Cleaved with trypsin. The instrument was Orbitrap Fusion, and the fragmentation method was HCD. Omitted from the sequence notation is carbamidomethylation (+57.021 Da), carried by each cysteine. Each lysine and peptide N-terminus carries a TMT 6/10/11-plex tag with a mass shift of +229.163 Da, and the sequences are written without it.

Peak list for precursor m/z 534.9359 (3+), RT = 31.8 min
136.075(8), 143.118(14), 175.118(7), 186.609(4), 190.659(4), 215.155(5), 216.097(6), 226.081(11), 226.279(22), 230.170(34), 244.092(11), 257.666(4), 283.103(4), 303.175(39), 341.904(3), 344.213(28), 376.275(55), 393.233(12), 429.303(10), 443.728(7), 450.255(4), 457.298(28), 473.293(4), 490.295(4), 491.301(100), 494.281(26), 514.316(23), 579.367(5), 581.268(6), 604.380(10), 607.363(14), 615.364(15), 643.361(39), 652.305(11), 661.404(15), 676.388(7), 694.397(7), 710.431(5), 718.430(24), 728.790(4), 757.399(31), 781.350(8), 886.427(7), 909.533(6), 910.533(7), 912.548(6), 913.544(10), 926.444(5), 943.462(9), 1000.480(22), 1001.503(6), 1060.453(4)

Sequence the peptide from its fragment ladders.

With m/z 534.9359 and charge 3+, the precursor has a neutral mass of 1601.786 Da.

The y ions, taken from the C-terminus, build up from water plus a proton (19.018):
y1 175.118: +156.100 = R
y2 303.175: +128.057 = Q
y4 581.268: +278.093 = a gap that may be D + Y, or F + M, or M + M(+15.99) (this step gives no order)
y5 652.305: +71.037 = A
y6 781.350: +129.045 = E
From the final y ion to the whole peptide (MH+): 821.44 = a gap, left open

b ladder from the N-terminus, baseline proton = 1.007:
b1 393.233: +392.226 = Y with the terminal +229.16
b2 494.281: +101.048 = T
b3 607.363: +113.082 = L/I
b4 694.397: +87.034 = S

b 694.397 plus y 781.350 differs from the neutral mass plus two protons by 128.05 = Q

Putting the steps together: YTLSQEA[gap 278.093]QR. This is not a full sequence. L stands for leucine or isoleucine, which have the same mass.

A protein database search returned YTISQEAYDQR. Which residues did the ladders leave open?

Gap 278.093 -> YD (278.090)
The peptide's calculated mass is 1601.789 Da.

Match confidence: very strong
Peak labels: immonium Y 136.075, y1 175.118, tag ion 230.170, y2 303.175, b1 393.233, b2 494.281, a3 579.367, y4 581.268, b3 607.363, y5 652.305, b4-H2O 676.388, b4 694.397, y6 781.350